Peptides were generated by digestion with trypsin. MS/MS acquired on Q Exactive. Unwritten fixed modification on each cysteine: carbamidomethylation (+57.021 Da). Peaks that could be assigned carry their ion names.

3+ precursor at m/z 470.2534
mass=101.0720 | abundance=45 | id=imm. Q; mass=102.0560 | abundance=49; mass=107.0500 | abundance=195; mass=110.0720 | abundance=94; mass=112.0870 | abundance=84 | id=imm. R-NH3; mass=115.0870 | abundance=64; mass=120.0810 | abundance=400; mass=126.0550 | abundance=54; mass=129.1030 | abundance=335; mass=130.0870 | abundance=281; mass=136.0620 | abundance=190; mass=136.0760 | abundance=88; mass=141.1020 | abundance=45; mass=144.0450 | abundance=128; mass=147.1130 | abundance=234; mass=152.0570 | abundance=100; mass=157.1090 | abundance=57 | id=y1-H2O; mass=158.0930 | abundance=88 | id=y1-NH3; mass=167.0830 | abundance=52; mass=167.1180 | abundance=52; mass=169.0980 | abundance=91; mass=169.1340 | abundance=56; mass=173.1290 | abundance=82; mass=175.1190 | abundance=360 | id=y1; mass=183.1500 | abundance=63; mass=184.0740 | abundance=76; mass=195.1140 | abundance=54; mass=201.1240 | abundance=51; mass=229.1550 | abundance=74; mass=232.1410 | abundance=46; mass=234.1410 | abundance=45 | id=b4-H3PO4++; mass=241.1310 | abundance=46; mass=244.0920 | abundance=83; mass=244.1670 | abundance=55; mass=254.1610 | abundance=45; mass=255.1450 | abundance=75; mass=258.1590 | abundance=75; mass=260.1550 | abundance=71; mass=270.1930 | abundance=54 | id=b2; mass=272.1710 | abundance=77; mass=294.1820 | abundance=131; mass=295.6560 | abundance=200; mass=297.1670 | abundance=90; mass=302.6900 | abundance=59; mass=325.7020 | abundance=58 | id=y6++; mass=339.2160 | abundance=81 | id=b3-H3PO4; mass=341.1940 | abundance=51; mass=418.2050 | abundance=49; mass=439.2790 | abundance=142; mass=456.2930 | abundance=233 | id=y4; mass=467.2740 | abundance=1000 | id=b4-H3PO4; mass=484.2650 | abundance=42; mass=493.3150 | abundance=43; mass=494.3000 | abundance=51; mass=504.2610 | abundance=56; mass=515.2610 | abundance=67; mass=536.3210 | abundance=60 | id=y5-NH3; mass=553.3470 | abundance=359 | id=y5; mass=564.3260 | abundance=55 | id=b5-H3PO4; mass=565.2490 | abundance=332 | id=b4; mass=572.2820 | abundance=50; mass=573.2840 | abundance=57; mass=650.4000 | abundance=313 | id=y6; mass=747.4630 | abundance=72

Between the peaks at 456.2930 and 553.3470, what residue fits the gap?
Gap: 97.0540 | Match: proline (P) | Residue mass: 97.0528

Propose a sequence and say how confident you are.
RIS[Phospho]QPPPPPAIR
Probability correct: 0.99

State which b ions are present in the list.
b2 and b4.

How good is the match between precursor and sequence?
Expected m/z 470.2535; deviation -0.3 ppm.